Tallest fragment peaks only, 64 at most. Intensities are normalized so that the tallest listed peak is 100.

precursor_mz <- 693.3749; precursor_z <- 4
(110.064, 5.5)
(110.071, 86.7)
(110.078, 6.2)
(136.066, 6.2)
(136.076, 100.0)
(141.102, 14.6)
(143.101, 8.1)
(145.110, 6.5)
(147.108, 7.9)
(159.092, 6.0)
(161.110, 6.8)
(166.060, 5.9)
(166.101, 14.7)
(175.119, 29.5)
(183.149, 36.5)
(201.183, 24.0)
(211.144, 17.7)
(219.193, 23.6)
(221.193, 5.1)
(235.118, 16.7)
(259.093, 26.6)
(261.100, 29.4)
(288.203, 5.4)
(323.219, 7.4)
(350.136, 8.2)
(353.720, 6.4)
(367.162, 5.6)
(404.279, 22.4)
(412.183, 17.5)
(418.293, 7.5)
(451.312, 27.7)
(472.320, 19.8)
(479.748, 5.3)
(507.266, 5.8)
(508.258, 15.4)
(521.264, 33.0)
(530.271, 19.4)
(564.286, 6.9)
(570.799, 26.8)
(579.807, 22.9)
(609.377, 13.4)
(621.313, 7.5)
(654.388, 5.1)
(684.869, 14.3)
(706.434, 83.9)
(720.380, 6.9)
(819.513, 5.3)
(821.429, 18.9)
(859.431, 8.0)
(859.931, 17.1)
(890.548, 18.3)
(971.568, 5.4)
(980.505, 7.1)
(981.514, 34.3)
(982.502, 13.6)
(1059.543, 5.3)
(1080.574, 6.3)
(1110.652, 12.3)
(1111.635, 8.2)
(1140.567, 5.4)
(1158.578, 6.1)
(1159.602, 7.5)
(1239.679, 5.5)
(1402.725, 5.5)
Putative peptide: (itraq8)-SGDGVTHTVPIYEGYALPHAILR - high, 99%
Formula: C119[13C]7H196N33[15N]O36; Error: -1.9 ppm; Bonds covered: 18 of 22; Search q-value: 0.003; Neutral mass: 2769.470 Da; Specificity: one end was not made by the enzyme; Residues whose order the peaks leave open: S1-D3, P10-I11, A20-I21
Marked peaks: 136.08 is imm Y, 110.07 is imm H, 706.43 is y6, 183.15 is internal PI-CO, 521.26 is b8-H2O++, 175.12 is y1, 570.80 is b9-H2O++, 579.81 is b9++, 472.32 is y4, 530.27 is b8++, 821.43 is b6, 890.55 is y8, 211.14 is internal PI, 235.12 is internal PH, 684.87 is b11++, 609.38 is y5, 1110.65 is y10, 350.14 is internal YEG, 859.43 is b14++, 621.31 is b4, 720.38 is b5, 564.29 is b3, 353.72 is y6++, 1239.68 is y11, 1402.73 is y12, 288.20 is y2, 1059.54 is b8, 479.75 is b7++, 819.51 is y7

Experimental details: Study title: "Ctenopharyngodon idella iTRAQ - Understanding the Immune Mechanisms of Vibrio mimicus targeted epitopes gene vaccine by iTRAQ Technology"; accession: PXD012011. The sample originates from Ctenopharyngodon idella. Cleavage enzyme: trypsin. These spectra were measured on Q Exactive.